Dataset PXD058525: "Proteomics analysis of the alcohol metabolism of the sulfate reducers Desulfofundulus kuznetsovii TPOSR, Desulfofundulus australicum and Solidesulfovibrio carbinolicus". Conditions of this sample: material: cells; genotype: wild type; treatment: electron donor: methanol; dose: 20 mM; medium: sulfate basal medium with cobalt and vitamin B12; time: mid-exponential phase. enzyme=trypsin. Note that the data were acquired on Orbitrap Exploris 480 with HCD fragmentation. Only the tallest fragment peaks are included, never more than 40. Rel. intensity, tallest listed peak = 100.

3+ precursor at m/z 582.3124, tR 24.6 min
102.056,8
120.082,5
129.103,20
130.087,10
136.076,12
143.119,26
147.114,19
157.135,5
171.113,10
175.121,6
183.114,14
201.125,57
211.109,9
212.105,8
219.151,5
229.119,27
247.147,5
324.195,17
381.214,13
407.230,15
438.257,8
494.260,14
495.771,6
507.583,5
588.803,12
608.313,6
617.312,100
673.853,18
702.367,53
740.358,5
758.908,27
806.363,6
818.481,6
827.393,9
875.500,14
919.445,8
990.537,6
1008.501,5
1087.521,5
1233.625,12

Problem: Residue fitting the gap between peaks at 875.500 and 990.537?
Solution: The spacing comes out at 115.037. That corresponds to aspartate (D), residue mass 115.027.

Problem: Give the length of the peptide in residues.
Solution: Residue count: 17.

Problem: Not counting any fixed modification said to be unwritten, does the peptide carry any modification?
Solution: None to report.

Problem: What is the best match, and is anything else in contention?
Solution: EVLGIGGEDGPKVSPYK
Probability: 99%

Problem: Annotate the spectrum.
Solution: y12²⁺ at 617.312, a2 at 201.125, y14²⁺ at 702.367, y15²⁺ at 758.908, b2 at 229.119, int LG-CO at 143.119, y1-H2O at 129.103, y1 at 147.114, y13²⁺ at 673.853, b3-H2O at 324.195, y3 at 407.230, y8 at 875.500, y4 at 494.260, b4-H2O at 381.214, Y immonium at 136.076, y11²⁺ at 588.803, y12 at 1233.625, y1-NH3 at 130.087, int LG at 171.113, b2-H2O at 211.109, y8²⁺ at 438.257, a1 at 102.056, y9 at 990.537, y7 at 818.481, y9²⁺ at 495.771, y12-H2O²⁺ at 608.313